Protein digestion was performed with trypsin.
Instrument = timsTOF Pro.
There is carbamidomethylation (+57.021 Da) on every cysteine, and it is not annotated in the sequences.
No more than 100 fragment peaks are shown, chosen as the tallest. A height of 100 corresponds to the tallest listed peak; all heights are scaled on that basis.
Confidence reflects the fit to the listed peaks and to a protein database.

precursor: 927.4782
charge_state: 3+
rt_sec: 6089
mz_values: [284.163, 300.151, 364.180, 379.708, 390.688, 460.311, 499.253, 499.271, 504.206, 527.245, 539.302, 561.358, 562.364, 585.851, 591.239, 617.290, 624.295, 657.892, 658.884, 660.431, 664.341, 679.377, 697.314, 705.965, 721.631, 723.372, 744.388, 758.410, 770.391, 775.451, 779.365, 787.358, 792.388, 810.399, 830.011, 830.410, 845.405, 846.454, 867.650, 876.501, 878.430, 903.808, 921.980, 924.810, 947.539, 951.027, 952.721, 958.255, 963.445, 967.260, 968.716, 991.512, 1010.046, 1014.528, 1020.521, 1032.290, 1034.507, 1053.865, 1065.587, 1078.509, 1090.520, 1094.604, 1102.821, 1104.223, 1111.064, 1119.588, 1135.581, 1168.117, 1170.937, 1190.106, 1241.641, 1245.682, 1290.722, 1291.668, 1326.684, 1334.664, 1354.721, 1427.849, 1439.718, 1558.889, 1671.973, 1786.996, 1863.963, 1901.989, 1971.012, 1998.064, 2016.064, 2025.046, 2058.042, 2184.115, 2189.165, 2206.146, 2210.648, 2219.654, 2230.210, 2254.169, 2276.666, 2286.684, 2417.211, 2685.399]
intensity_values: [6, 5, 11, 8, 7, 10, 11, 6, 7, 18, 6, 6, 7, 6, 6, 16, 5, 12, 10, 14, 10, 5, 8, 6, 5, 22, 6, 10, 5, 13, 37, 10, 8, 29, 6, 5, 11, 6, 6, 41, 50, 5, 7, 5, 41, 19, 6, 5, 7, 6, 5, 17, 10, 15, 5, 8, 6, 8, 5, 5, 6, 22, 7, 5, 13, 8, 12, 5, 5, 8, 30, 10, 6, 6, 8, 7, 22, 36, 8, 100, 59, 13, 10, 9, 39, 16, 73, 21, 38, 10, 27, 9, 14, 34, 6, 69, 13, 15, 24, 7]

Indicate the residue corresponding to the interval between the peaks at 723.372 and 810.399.
Gap: 87.027 | Match: serine (S) | Residue mass: 87.032

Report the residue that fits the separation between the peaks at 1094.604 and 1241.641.
A gap of 147.037 fits methionine (M) with oxidation, residue mass 147.035.

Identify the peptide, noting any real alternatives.
ISYYPVSPNYEILM[Oxidation]FATDVTSIIK - 0.99

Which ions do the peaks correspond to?
2254.169: y20
876.501: y8
947.539: y9
1971.012: y17
2058.042: y18
1241.641: y11
810.399: b7
2417.211: y21
1094.604: y10
723.372: b6
1354.721: y12
527.245: b4
617.290: int PNYEI
660.431: y6
775.451: y7
364.180: b3
499.253: a4
460.311: y4
792.388: b7-H2O
504.206: int PNYE
561.358: y5
1290.722: y12-CH4SO
1020.521: y18-H2O 2+
624.295: b5

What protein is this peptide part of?
C3/C5 convertase (A0A8C1PK54, Cyprinus carpio), residues 261 to 284 (shared; other genes: 10).

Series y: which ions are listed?
y4, y5, y6, y7, y8, y9, y10, y11, y12, y17, y18, y20 and y21.

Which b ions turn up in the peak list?
b3, b4, b5, b6 and b7.